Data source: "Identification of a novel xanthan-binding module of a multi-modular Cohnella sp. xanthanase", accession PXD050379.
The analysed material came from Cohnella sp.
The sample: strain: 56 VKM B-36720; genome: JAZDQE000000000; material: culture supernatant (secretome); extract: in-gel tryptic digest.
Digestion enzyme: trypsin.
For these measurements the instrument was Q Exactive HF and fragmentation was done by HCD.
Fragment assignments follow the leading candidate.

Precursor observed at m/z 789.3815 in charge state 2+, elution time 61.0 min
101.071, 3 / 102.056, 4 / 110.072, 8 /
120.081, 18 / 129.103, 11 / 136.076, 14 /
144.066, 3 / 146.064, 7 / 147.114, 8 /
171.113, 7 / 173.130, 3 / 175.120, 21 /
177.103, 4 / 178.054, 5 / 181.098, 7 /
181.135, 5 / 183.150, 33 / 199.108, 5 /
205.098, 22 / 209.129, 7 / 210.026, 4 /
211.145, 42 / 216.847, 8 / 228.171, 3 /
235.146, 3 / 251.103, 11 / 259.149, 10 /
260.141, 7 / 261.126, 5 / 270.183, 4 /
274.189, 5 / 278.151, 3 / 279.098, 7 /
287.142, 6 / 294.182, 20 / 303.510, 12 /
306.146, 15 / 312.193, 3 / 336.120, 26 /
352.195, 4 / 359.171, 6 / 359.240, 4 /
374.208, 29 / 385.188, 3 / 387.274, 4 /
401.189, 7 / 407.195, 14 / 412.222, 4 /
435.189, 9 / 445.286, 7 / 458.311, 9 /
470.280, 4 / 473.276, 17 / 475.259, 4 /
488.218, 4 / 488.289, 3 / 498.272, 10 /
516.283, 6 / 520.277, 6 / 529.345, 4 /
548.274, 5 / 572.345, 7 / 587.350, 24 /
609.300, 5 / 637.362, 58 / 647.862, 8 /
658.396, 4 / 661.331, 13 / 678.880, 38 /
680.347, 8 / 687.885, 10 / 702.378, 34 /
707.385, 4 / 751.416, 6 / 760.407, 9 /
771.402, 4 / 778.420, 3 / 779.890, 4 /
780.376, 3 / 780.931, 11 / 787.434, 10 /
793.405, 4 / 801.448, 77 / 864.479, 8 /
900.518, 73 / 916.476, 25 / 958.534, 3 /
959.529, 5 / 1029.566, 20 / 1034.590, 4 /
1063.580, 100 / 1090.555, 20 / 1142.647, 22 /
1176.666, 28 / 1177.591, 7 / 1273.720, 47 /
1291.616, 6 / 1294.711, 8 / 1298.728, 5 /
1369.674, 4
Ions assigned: 175.12 y1, 1090.56 y10, 120.08 imm(F), 259.15 a2, 680.35 y6, 1177.59 y11, 401.19 b3, 146.06 a1, 1291.62 y12, 287.14 b2, 609.30 y5, 102.06 imm(E), 488.22 b4, 793.41 y7, 780.38 precursor-H2O(2+)
Possible peptides: {"(ac)-MLNSPEAIAGEFTR": "25%"}
Neutral mass: 1576.748 Da